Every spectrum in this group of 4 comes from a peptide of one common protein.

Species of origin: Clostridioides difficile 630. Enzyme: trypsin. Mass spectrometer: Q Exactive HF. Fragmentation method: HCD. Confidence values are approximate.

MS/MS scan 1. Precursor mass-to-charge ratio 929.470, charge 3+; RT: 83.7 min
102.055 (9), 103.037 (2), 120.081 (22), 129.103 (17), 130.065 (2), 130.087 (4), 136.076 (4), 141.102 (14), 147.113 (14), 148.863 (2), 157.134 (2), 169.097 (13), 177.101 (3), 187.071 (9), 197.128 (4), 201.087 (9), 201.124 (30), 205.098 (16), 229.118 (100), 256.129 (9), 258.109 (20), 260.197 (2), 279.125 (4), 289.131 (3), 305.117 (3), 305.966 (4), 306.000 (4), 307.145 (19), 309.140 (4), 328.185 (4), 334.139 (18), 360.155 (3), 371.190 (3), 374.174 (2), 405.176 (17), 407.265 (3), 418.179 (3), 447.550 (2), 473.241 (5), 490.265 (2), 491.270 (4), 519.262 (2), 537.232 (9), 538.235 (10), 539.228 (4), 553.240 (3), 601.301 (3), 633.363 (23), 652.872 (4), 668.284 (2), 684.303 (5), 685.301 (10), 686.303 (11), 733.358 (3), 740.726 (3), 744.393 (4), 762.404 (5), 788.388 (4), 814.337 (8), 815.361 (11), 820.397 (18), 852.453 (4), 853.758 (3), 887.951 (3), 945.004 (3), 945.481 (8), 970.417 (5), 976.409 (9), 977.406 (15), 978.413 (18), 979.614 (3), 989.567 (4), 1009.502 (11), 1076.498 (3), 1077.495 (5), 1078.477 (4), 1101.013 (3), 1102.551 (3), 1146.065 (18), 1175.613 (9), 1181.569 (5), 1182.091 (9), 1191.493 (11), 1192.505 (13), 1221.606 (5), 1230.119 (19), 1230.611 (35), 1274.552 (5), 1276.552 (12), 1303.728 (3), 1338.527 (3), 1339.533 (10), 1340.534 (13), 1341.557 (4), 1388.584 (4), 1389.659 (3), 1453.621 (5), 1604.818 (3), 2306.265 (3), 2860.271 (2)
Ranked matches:
* VEVPASWENAVDADKGEVKEPEFIK (99%)
Explained peaks:
* 147.113 = y1
* 260.197 = y2
* 407.265 = y3
* 633.363 = y5
* 762.404 = y6
* 989.567 = y8
* 1175.613 = y10
* 1303.728 = y11
* 1604.818 = y14
* 852.453 = y15(2+)
* 887.951 = y16(2+)
* 1009.502 = y18(2+)
* 1102.551 = y19(2+)
* 1146.065 = y20(2+)
* 1181.569 = y21(2+)
* 1230.119 = y22(2+)
* 229.118 = b2
* 328.185 = b3
* 129.103 = y1-H2O
* 130.087 = y1-NH3
* 744.393 = y6-H2O
* 1221.606 = y22-NH3(2+)
* 201.124 = a2
* 256.129 = internal PAS
* 374.174 = internal PEF
* 102.055 = immonium E
* 120.081 = immonium F
* 1230.611 = y22(2+) isotope
Looks chimeric with: FGEALM[Oxidation]DVYEFTEC[Carbamidomethyl]K, charge 2, m/z 927.90; its peaks: b2 205.098, y2 307.145, b3 334.139, b4 405.176, y4 537.232, y5 684.303, y7 976.409

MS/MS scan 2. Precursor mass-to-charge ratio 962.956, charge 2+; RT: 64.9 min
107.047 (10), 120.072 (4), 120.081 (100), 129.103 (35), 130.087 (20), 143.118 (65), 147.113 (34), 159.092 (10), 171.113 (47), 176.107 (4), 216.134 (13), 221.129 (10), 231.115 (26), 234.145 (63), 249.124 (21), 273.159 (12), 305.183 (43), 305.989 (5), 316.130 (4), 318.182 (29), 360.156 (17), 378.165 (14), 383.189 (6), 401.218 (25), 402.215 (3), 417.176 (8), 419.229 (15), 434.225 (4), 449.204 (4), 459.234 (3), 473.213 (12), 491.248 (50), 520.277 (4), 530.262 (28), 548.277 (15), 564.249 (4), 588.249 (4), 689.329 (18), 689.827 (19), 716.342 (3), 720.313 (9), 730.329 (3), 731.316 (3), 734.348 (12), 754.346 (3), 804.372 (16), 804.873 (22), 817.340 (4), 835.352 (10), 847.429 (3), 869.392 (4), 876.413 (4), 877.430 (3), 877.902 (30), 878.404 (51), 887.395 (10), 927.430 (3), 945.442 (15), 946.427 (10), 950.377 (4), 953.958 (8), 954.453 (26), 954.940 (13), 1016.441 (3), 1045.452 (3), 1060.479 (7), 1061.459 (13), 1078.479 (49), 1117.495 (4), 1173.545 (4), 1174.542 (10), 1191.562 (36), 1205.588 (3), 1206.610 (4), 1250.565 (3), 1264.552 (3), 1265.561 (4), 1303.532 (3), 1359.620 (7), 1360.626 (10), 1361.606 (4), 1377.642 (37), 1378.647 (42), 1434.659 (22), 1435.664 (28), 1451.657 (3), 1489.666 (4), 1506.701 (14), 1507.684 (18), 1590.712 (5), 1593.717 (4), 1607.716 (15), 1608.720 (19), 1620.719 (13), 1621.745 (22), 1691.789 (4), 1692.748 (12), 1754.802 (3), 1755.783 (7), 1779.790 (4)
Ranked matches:
* AVFTEWLDSRNDGEASK (99%)
Explained peaks:
* 147.113 = y1
* 234.145 = y2
* 305.183 = y3
* 434.225 = y4
* 491.248 = y5
* 720.313 = y7
* 876.413 = y8
* 1078.479 = y10
* 1191.562 = y11
* 1377.642 = y12
* 689.329 = y12(2+)
* 1506.701 = y13
* 1607.716 = y14
* 804.372 = y14(2+)
* 1754.802 = y15
* 877.902 = y15(2+)
* 927.430 = y16(2+)
* 171.113 = b2
* 318.182 = b3
* 419.229 = b4
* 548.277 = b5
* 734.348 = b6
* 847.429 = b7
* 1205.588 = b10
* 1434.659 = b12
* 1620.719 = b14
* 1691.789 = b15
* 129.103 = y1-H2O
* 130.087 = y1-NH3
* 216.134 = y2-H2O
* 945.442 = y9-H2O
* 946.427 = y9-NH3
* 1060.479 = y10-H2O
* 1061.459 = y10-NH3
* 1173.545 = y11-H2O
* 1174.542 = y11-NH3
* 1359.620 = y12-H2O
* 1360.626 = y12-NH3
* 1489.666 = y13-NH3
* 1590.712 = y14-NH3
* 869.392 = y15-NH3(2+)
* 401.218 = b4-H2O
* 530.262 = b5-H2O
* 716.342 = b6-H2O
* 143.118 = a2
* 520.277 = a5
* 953.958 = precursor-H2O(2+)
* 954.453 = precursor-NH3(2+)
* 221.129 = internal FT-CO
* 231.115 = internal FT-H2O
* 249.124 = internal FT
* 316.130 = internal EW
* 360.156 = internal FTE-H2O
* 378.165 = internal FTE
* 417.176 = internal TEW
* 473.213 = internal DSRN
* 564.249 = internal FTEW
* 120.081 = immonium F
* 159.092 = immonium W
* 689.827 = y12(2+) isotope
* 804.873 = y14(2+) isotope
* 878.404 = y15(2+) isotope
* 1378.647 = y12 isotope
* 1435.664 = b12 isotope
* 1608.720 = y14 isotope

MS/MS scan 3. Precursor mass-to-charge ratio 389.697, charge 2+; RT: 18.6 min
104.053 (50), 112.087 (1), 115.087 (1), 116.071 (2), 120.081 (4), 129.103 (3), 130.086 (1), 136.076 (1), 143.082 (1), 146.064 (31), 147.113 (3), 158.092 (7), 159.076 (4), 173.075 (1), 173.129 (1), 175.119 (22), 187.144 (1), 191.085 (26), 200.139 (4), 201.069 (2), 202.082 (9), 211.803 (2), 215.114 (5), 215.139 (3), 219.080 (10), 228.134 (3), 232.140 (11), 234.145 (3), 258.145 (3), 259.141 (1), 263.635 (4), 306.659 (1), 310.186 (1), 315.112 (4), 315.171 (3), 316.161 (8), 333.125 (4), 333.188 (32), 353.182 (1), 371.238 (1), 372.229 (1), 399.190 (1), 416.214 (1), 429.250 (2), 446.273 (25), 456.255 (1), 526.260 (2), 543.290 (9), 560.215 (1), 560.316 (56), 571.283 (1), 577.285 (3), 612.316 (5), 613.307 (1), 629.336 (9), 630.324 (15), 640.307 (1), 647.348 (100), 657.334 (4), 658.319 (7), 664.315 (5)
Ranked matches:
* MSNLTGR (99%)
Explained peaks:
* 175.119 = y1
* 232.140 = y2
* 333.188 = y3
* 446.273 = y4
* 560.316 = y5
* 647.348 = y6
* 219.080 = b2
* 333.125 = b3
* 158.092 = y1-NH3
* 215.114 = y2-NH3
* 316.161 = y3-NH3
* 429.250 = y4-NH3
* 543.290 = y5-NH3
* 629.336 = y6-H2O
* 630.324 = y6-NH3
* 201.069 = b2-H2O
* 315.112 = b3-H2O
* 191.085 = a2
* 159.076 = internal TG
* 187.144 = internal LT-CO
* 200.139 = internal NL-CO
* 202.082 = internal SN
* 215.139 = internal LT
* 228.134 = internal NL
* 416.214 = internal SNLT
* 104.053 = immonium M
* 112.087 = immonium R-NH3

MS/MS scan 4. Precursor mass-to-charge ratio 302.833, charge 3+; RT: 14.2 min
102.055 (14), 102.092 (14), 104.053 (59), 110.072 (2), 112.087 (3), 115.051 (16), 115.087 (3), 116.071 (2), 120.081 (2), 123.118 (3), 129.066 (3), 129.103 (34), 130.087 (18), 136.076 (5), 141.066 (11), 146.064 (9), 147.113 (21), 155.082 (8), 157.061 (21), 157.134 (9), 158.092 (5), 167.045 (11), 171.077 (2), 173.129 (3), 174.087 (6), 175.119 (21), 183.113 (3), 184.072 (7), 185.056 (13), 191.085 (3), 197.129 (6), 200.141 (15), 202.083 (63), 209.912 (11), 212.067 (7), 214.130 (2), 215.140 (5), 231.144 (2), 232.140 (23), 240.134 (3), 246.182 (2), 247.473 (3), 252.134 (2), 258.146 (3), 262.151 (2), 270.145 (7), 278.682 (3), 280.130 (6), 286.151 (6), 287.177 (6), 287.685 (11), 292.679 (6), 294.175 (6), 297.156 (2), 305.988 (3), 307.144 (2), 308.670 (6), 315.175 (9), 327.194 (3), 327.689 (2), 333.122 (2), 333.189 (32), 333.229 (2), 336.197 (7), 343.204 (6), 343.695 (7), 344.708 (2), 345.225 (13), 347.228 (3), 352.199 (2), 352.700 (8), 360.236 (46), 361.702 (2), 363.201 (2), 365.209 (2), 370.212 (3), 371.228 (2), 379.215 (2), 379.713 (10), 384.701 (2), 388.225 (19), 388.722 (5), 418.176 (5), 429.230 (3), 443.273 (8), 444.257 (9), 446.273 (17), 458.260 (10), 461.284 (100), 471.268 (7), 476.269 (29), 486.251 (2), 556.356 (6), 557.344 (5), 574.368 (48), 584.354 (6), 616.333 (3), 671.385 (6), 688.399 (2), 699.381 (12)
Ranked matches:
* MSNLTGRK (99%)
Explained peaks:
* 147.113 = y1
* 360.236 = y3
* 461.284 = y4
* 231.144 = y4(2+)
* 574.368 = y5
* 287.685 = y5(2+)
* 344.708 = y6(2+)
* 388.225 = y7(2+)
* 333.122 = b3
* 129.103 = y1-H2O
* 130.087 = y1-NH3
* 343.204 = y3-NH3
* 443.273 = y4-H2O
* 444.257 = y4-NH3
* 556.356 = y5-H2O
* 557.344 = y5-NH3
* 278.682 = y5-H2O(2+)
* 671.385 = y6-NH3
* 336.197 = y6-NH3(2+)
* 379.215 = y7-H2O(2+)
* 379.713 = y7-NH3(2+)
* 191.085 = a2
* 297.156 = precursor-NH3(3+)
* 315.175 = internal TGR
* 104.053 = immonium M
* 112.087 = immonium R-NH3

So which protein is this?
Pyruvate:ferredoxin oxidoreductase (pfo, Q183B6).

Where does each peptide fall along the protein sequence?
MSNLTGR (250-256), MSNLTGRK (250-257), VEVPASWENAVDADKGEVKEPEFIK (614-638), AVFTEWLDSRNDGEASK (911-927).

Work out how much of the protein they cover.
They account for 50 of the protein's 1179 residues (4%).